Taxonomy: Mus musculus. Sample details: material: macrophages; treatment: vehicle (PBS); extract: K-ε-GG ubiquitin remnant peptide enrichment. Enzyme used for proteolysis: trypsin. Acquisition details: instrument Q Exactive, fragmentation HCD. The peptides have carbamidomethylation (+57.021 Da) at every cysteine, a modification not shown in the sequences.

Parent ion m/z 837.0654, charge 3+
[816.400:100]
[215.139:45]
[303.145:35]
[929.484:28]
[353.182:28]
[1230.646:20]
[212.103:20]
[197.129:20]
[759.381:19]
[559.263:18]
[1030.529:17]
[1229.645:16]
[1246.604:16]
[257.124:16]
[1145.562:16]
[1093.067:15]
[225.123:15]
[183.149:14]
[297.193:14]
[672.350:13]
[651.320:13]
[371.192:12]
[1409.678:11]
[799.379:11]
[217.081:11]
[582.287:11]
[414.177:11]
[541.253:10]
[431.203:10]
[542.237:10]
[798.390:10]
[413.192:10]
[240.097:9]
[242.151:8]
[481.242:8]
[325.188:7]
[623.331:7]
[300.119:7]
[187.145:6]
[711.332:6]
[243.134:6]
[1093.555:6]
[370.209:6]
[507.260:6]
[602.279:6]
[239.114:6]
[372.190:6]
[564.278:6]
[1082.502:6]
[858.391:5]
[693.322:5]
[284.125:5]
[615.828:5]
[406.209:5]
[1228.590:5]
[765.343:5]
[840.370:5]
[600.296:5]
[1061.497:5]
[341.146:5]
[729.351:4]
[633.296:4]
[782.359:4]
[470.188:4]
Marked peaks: y2 = 303.145, y3 = 431.203, y4 = 559.263, y5 = 672.350, y6 = 759.381, y7 = 816.400, y8 = 929.484, y9 = 1030.529, y10 = 1145.562, y11 = 1246.604, y12 = 1409.678, b2 = 243.134, b3 = 371.192, b5 = 600.296, b6 = 729.351, b7 = 858.391, y3-H2O = 413.192, y3-NH3 = 414.177, y4-H2O = 541.253, y4-NH3 = 542.237, y7-H2O = 798.390, y7-NH3 = 799.379, y9-NH3++ = 507.260, y10-H2O++ = 564.278, y11-H2O = 1228.590, y17-NH3++ = 1061.497, b2-H2O = 225.123, b3-H2O = 353.182, b4-H2O = 481.242, b5-H2O = 582.287, b6-H2O = 711.332, b7-H2O = 840.370, b8-H2O = 1082.502, a2 = 215.139, internal-TD = 217.081, internal-IQ = 242.151, internal-QQ = 257.124, internal-IQQ = 370.209, internal-EK[GG] = 372.190, internal-K[GG]Y = 406.209, internal-TEEK[GG] = 602.279
Candidates:
#1 EIQQTEEK[GG]YTDTLGSIQQHF [99%]
Explained intensity: 73%
From protein: Proto-oncogene vav (Vav1, P27870)
Residues: 201-220
Precursor neutral mass: 2508.174 Da
Termini: one end was not made by the enzyme